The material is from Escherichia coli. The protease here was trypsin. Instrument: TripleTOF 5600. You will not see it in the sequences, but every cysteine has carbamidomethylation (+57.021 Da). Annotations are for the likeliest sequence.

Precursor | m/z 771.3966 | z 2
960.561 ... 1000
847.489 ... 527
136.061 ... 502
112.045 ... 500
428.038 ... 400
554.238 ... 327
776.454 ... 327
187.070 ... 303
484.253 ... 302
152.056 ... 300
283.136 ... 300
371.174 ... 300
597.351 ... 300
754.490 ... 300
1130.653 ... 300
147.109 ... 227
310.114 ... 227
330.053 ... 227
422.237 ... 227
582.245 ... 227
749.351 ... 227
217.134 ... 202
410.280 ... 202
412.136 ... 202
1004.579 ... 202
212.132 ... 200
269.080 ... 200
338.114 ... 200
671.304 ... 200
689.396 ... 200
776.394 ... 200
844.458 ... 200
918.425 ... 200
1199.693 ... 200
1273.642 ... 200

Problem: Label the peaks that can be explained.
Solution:
* 422.237 = y4
* 689.396 = y7 +PGI
* 960.561 = y10 +LAS
* 1130.653 = y12 +GI
* 412.136 = b3 +MIS[+79.9663]
* 582.245 = b5 +GI
* 1199.693 = y13-H3PO4
* 371.174 = b4-H3PO4
* 484.253 = b5-H3PO4
* 597.351 = b6-H3PO4
* 217.134 = a2
* 338.114 = int IS[+79.9663]G

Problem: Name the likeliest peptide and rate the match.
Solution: MIS[+79.9663]GILASPGIAFGK (prob. 99%)

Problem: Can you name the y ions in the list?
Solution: y4, y7, y10 and y12.

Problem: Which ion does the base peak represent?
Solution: m/z 960.561 represents y10, namely the last 10 residues (LASPGIAFGK), charge 1+.

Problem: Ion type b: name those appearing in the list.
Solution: b3 and b5.